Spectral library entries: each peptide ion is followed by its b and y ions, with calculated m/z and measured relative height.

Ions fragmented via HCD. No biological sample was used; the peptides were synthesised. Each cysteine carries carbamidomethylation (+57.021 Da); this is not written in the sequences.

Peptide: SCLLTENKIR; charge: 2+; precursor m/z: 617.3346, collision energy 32
175.119[220] = y1+; 248.070[780] = b2+; 288.203[90] = y2+; 361.154[390] = b3+; 380.719[60] = y6++;
416.298[40] = y3+; 437.261[60] = y7++; 493.803[120] = y8++; 530.341[150] = y4+; 573.819[100] = y9++;
659.383[220] = y5+; 760.431[1000] = y6+; 873.515[830] = y7+; 986.599[610] = y8+

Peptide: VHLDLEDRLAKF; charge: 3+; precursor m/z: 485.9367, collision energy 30
166.086[843] = y1+; 183.113[26] = y3++; 237.135[1000] = b2+; 294.181[132] = y2+; 317.705[66] = y5++;
350.219[171] = b3+; 365.218[26] = y3+; 375.219[184] = y6++; 439.740[26] = y7++; 465.246[105] = b4+;
478.302[13] = y4+; 489.754[39] = b8++; 496.282[224] = y8++; 546.296[53] = b9++; 553.796[237] = y9++;
578.330[39] = b5+; 581.814[145] = b10++; 610.338[737] = y10++; 634.404[39] = y5+; 678.867[145] = y11++;
707.372[39] = b6+; 749.430[53] = y6+; 878.473[79] = y7+; 991.557[53] = y8+; 1106.584[79] = y9+

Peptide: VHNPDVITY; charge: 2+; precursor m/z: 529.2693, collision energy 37
182.081[990] = y1+; 237.135[890] = b2+; 282.132[60] = b5++; 283.129[810] = y2+; 351.178[1000] = b3+;
448.230[10] = b4+; 563.257[460] = b5+; 662.326[680] = b6+; 775.410[120] = b7+

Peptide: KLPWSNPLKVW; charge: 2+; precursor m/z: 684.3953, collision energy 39
205.097[1000] = y1+; 242.186[412] = b2+; 304.166[471] = y2+; 339.239[941] = b3+; 412.227[235] = b7++;
432.261[294] = y3+; 642.397[176] = y5+; 726.393[294] = b6+; 823.446[294] = b7+; 936.530[118] = b8+;
1126.604[59] = y9+

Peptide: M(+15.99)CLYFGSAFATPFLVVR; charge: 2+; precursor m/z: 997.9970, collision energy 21
175.119[150] = y1+; 274.187[250] = y2+; 308.073[610] = b2+; 373.256[220] = y3+; 421.157[910] = b3+;
584.221[700] = b4+; 730.461[910] = y6+; 731.289[510] = b5+; 788.311[110] = b6+; 831.509[450] = y7+;
875.343[120] = b7+; 902.546[490] = y8+; 946.380[290] = b8+; 1049.614[680] = y9+; 1093.448[190] = b9+;
1120.651[350] = y10+; 1164.485[200] = b10+; 1207.683[240] = y11+; 1264.705[1000] = y12+; 1411.773[840] = y13+;
1574.837[560] = y14+; 1687.921[90] = y15+

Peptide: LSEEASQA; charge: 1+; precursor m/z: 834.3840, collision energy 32
201.123[530] = b2+; 218.114[561] = y2+; 305.146[576] = y3+; 330.166[318] = b3+; 376.183[136] = y4+;
459.209[1000] = b4+; 530.246[561] = b5+; 617.278[242] = b6+; 745.336[182] = b7+

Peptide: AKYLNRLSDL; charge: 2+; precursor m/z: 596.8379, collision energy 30
132.102[30] = y1+; 200.139[380] = b2+; 247.129[40] = y2+; 334.161[20] = y3+; 363.203[140] = b3+;
430.261[20] = b7++; 447.245[20] = y4+; 473.777[50] = b8++; 476.287[30] = b4+; 497.272[10] = y8++;
531.291[190] = b9++; 561.319[260] = y9++; 603.346[50] = y5+; 717.389[220] = y6+; 746.431[30] = b6+;
830.473[400] = y7+; 859.515[40] = b7+; 946.547[30] = b8+; 993.536[1000] = y8+; 1061.574[20] = b9+

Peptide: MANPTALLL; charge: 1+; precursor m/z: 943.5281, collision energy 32
203.085[310] = b2+; 245.186[140] = y2+; 317.128[1000] = b3+; 414.181[110] = b4+; 515.228[230] = b5+;
586.265[720] = b6+; 627.408[260] = y6+; 699.349[720] = b7+; 812.433[140] = b8+

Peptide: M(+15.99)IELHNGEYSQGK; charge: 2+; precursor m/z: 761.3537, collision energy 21
204.134[625] = y2+; 261.127[438] = b2+; 390.169[438] = b3+; 419.225[312] = y4+; 503.253[312] = b4+;
582.288[250] = y5+; 631.294[875] = y11++; 640.312[625] = b5+; 754.355[250] = b6+; 882.395[688] = y8+;
940.419[438] = b8+; 1019.454[1000] = y9+; 1132.538[500] = y10+; 1261.581[375] = y11+; 1318.573[312] = b11+

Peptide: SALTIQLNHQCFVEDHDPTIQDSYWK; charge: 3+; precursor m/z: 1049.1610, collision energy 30
147.113[150] = y1+; 159.076[133] = b2+; 272.160[233] = b3+; 333.192[333] = y2+; 373.208[367] = b4+;
486.292[50] = b5+; 496.255[33] = y3+; 583.287[383] = y4+; 695.325[100] = y11++; 698.314[150] = y5+;
826.373[167] = y6+; 939.457[50] = y7+; 940.429[33] = y15++; 947.449[50] = b16++; 1004.963[433] = b17++;
1040.505[150] = y8+; 1084.473[33] = y17++; 1137.557[1000] = y9+; 1153.003[100] = y18++; 1210.024[167] = y19++;
1252.584[200] = y10+; 1266.566[150] = y20++; 1282.098[117] = b22++; 1330.595[117] = y21++; 1389.643[50] = y11+;
1413.694[33] = b12+; 1437.661[50] = y23++

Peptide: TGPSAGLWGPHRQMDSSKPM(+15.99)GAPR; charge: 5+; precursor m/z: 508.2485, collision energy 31
159.076[310] = b2+; 175.119[30] = y1+; 256.129[50] = b3+; 272.172[50] = y2+; 322.663[340] = y6++;
386.710[40] = y7++; 400.230[100] = y4+; 430.226[30] = y8++; 473.742[220] = y9++; 492.910[80] = b14+++;
531.262[80] = b11++; 538.593[80] = y14+++; 547.266[50] = y5+; 570.944[410] = y15+++; 589.951[1000] = y16+++;
596.776[40] = y11++; 609.312[20] = b12++; 644.318[370] = y6+; 651.977[690] = y17+++; 660.805[20] = y12++;
664.323[20] = b19+++; 689.672[60] = y18+++; 708.679[360] = y19+++; 713.335[20] = b20+++; 732.358[170] = y20+++;
738.862[30] = b14++; 756.021[30] = b22+++; 761.369[240] = y21+++; 772.413[20] = y7+; 807.385[20] = y14++;
855.912[30] = y15++; 859.445[20] = y8+; 884.422[70] = y16++; 946.477[40] = y9+; 977.462[40] = y17++;
1061.516[20] = b11+; 1062.515[20] = y19++

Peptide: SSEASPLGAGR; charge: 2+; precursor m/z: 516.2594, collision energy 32
175.071[160] = b2+; 175.119[50] = y1+; 232.140[70] = y2+; 285.672[160] = y6++; 303.178[30] = y3+;
304.114[150] = b3+; 329.188[50] = y7++; 360.199[180] = y4+; 375.151[100] = b4+; 462.183[50] = b5+;
473.283[60] = y5+; 570.336[1000] = y6+; 657.368[570] = y7+; 728.405[430] = y8+; 857.448[170] = y9+;
944.480[10] = y10+

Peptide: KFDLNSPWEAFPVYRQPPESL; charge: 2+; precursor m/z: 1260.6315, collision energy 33
132.102[30] = y1+; 219.134[30] = y2+; 276.171[150] = b2+; 391.198[410] = b3+; 445.229[240] = y4+;
504.282[190] = b4+; 542.282[1000] = y5+; 618.325[100] = b5+; 670.341[80] = y6+; 705.357[170] = b6+;
802.409[30] = b7+; 826.442[110] = y7+; 988.489[20] = b8+; 989.505[110] = y8+; 1088.573[30] = y9+;
1117.531[20] = b9+; 1185.626[380] = y10+

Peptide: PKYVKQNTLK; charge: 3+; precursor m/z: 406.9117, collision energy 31
147.113[1000] = y1+; 226.155[517] = b2+; 260.197[276] = y2+; 361.245[172] = y3+; 366.224[172] = y6++;
389.218[345] = b3+; 415.758[207] = y7++; 475.287[379] = y4+; 480.269[172] = b8++; 488.287[241] = b4+;
497.290[345] = y8++; 561.338[345] = y9++; 603.346[621] = y5+; 731.441[1000] = y6+; 830.509[517] = y7+;
993.573[276] = y8+